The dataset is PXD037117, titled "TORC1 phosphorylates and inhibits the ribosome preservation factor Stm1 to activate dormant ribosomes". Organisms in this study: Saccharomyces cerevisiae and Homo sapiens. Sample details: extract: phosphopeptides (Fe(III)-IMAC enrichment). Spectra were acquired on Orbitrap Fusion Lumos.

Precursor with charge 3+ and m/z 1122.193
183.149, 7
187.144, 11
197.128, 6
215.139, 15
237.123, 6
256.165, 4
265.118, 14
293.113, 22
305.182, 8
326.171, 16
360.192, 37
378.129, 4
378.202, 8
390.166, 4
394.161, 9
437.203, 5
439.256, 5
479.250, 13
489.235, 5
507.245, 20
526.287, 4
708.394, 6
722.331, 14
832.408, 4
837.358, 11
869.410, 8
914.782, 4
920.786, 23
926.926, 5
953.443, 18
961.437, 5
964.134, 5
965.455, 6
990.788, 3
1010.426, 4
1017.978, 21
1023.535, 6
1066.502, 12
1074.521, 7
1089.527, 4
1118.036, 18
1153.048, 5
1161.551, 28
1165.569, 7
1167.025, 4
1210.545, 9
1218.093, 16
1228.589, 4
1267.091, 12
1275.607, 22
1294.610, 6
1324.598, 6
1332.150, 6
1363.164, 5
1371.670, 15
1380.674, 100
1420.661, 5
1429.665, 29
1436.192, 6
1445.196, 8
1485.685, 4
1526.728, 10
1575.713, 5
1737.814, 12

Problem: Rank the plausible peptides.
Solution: LTYEPIDLSSILS(+79.97)DGEEKEVTKDTSNDSAK - almost certain

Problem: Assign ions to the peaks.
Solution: 1380.674 (y26-H3PO4++) | 360.192 (b3-H2O) | 1429.665 (y26++) | 1161.551 (y22-H3PO4++) | 1275.607 (y24-H3PO4++) | 293.113 (int(YE)) | 1017.978 (y19-H3PO4++) | 507.245 (b4) | 1118.036 (y21-H3PO4++) | 1218.093 (y23-H3PO4++) | 326.171 (int(PID)) | 215.139 (b2) | 265.118 (int(TY)) | 722.331 (y7) | 479.250 (a4) | 1737.814 (y16) | 1267.091 (y23++) | 1066.502 (y10) | 837.358 (y8) | 187.144 (a2) | 1526.728 (y28-H3PO4++) | 394.161 (int(TYE)) | 1210.545 (y22++) | 869.410 (y16++) | 305.182 (y3) | 378.202 (b3) | 1445.196 (y27-H3PO4++) | 1074.521 (y20-H3PO4++) | 1165.569 (y11) | 1332.150 (y25-H3PO4++) | 1294.610 (y12) | 1324.598 (y24++) | 965.455 (y9) | 197.128 (b2-H2O) | 237.123 (int(TY-CO)) | 1420.661 (y26-H2O++) | 489.235 (b4-H2O) | 1575.713 (y28++) | 439.256 (int(PIDL)) | 961.437 (y18-H3PO4++) | 926.926 (y17++) | 1089.527 (prec-H3PO4+++) | 832.408 (b7) | 526.287 (int(PIDLS)) | 390.166 (int(YEP)) | 1010.426 (y18++) | 1167.025 (y21++)

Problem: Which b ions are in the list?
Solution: b2, b3, b4 and b7.